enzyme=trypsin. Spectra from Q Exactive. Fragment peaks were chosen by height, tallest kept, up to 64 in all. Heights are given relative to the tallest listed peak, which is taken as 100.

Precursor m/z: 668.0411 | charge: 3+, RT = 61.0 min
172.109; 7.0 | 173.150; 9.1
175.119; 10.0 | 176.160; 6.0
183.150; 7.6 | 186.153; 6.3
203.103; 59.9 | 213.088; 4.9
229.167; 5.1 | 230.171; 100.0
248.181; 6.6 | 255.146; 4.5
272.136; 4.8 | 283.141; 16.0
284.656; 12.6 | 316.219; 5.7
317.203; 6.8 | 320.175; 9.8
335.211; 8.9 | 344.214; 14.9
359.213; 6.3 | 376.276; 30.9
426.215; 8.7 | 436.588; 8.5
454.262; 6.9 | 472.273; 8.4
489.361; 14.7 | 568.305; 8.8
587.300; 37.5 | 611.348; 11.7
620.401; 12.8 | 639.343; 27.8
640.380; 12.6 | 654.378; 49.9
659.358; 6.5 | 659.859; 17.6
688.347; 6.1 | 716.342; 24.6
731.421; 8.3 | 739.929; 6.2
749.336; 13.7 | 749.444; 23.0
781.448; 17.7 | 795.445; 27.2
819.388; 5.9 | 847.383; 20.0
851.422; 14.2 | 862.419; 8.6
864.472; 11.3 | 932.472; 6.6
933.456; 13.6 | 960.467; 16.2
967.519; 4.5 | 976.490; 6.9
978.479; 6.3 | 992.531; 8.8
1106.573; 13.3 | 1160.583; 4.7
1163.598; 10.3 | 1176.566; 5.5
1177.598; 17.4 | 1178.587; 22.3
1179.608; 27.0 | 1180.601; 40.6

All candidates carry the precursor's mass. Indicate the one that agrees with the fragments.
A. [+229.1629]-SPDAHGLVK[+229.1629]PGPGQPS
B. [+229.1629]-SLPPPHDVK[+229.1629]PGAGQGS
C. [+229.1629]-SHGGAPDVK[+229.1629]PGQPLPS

C: [+229.1629]-SHGGAPDVK[+229.1629]PGQPLPS. In terms of matched b and y ions, the counts are 2 for A, 1 for B and 12 for C.

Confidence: 99%
Assignments: y2 = 203.103 | b1 = 317.203 | b2 = 454.262 | b4 = 568.305 | b4 2+ = 284.656 | b5 = 639.343 | b5 2+ = 320.175 | b7 = 851.422 | b7 2+ = 426.215 | b9 2+ = 654.378 | b11 2+ = 731.421 | b12 2+ = 795.445 | b8-H2O = 932.472 | a5 = 611.348 | int(PGQ) = 283.141 | intact tag = 230.171